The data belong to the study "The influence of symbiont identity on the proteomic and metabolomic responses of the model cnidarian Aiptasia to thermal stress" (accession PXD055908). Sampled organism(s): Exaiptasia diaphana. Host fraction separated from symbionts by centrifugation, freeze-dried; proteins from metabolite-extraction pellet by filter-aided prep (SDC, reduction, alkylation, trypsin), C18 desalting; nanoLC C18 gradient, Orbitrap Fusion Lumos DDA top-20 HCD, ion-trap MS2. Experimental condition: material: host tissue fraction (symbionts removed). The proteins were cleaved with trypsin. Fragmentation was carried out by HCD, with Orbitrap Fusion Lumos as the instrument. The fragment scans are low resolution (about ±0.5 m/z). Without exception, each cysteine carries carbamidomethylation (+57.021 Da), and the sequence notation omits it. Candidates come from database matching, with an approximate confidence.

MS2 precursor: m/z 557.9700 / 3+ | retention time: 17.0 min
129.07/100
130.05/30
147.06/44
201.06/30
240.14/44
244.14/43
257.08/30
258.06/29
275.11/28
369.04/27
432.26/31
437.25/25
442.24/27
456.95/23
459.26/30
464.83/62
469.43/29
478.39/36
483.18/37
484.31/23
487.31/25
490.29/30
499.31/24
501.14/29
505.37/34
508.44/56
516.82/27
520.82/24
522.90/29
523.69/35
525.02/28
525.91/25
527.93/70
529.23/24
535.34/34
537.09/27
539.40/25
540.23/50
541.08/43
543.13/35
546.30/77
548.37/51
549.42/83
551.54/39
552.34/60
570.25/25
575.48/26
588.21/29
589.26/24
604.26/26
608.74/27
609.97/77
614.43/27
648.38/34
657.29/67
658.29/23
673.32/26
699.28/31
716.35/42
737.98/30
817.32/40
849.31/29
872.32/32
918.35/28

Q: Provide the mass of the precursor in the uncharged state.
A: Using (m/z − 1.00728) × 3, the mass is 1670.888 Da.

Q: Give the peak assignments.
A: {"129.07": "y1-H2O or b2++", "147.06": "y1", "257.08": "b2 or y2-H2O", "275.11": "y2", "442.24": "y4-NH3", "459.26": "y4", "508.44": "y9++", "543.13": "b10++", "570.25": "y5-H2O", "588.21": "y5", "608.74": "y11++", "657.29": "b6", "658.29": "b6 M+1", "673.32": "y12++", "699.28": "b13++", "716.35": "y6", "817.32": "y7", "918.35": "y8"}

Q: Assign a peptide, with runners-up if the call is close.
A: KKAEEAPTTQEAIQK (prob. 0.99)

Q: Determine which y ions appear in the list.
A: y1, y2, y4, y5, y6, y7, y8, y9, y11 and y12.

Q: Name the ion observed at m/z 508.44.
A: The peak at m/z 508.44 is the ion y9++, which here means the last 9 residues (PTTQEAIQK), charge 2+.